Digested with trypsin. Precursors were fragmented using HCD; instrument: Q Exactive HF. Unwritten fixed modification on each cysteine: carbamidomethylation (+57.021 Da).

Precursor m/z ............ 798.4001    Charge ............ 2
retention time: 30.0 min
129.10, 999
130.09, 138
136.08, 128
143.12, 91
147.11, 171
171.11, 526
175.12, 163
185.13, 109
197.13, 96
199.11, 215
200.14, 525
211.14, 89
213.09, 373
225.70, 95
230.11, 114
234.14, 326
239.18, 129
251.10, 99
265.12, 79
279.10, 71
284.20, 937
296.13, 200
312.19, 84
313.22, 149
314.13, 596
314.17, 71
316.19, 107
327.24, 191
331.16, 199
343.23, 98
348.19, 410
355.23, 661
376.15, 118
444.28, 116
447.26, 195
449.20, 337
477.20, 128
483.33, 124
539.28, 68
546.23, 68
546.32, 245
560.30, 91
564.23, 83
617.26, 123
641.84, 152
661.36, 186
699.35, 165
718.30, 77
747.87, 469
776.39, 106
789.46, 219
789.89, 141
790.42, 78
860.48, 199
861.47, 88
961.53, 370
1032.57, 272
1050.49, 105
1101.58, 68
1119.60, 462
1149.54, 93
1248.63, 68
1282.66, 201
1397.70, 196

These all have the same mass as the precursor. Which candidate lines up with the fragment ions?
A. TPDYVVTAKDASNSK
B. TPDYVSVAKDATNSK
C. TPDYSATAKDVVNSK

Which one? C, TPDYSATAKDVVNSK. Count of matched b and y ions: 15 for A, 14 for B and 24 for C.

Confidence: near certain, 99%
What each peak is:
129.10 y1-H2O
314.13 b3
171.11 a2
200.14 int AK
747.87 y14²⁺
1119.60 y11
348.19 y3
213.09 int PD
961.53 y9
449.20 a4
234.14 y2
1032.57 y10
546.32 y5
789.46 y7
199.11 b2
1282.66 y12
296.13 b3-H2O
860.48 y8
331.16 y3-NH3
1397.70 y13
447.26 y4
661.36 y6
147.11 y1
699.35 y13²⁺
641.84 y12²⁺
789.89 p-NH3²⁺
130.09 y1-NH3
136.08 imm Y
477.20 b4
617.26 b6-H2O
376.15 int PDY
1050.49 b10
251.10 int YS
1149.54 b11
560.30 y11²⁺
564.23 b5
718.30 b7-H2O
314.17 int DVV
279.10 int DY
1248.63 b12
546.23 b5-H2O
1101.58 y11-H2O